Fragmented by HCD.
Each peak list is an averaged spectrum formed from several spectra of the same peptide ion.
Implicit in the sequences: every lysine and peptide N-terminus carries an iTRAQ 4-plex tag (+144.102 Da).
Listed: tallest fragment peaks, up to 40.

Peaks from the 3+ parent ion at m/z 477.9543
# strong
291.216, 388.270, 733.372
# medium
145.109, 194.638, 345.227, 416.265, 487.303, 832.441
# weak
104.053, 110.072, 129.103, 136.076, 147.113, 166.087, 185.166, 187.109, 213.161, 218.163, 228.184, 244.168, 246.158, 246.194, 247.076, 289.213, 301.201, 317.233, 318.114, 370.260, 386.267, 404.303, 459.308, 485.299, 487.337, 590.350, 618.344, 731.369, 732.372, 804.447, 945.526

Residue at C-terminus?
Lysine [K].

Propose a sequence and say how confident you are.
TVAAMDVLVPK - 0.99

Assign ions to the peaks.
388.270 is y2, 733.372 is b6, 291.216 is y1, 487.303 is b4, 416.265 is b3, 194.638 is y2²⁺, 832.441 is b7, 145.109 is cleaved tag, 345.227 is b2, 246.158 is b1, 618.344 is b5, 185.166 is VL-CO internal, 487.337 is y3, 104.053 is imm M, 247.076 is MD internal, 370.260 is y2-H2O, 218.163 is a1, 213.161 is VL internal, 317.233 is a2, 945.526 is b8, 804.447 is a7, 459.308 is a4, 318.114 is AMD internal, 590.350 is a5

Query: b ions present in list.
b1, b2, b3, b4, b5, b6, b7 and b8.

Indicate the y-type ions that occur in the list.
y1, y2 and y3.

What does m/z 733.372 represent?
m/z 733.372: b6, the first 6 residues (TVAAMD), charge 1+.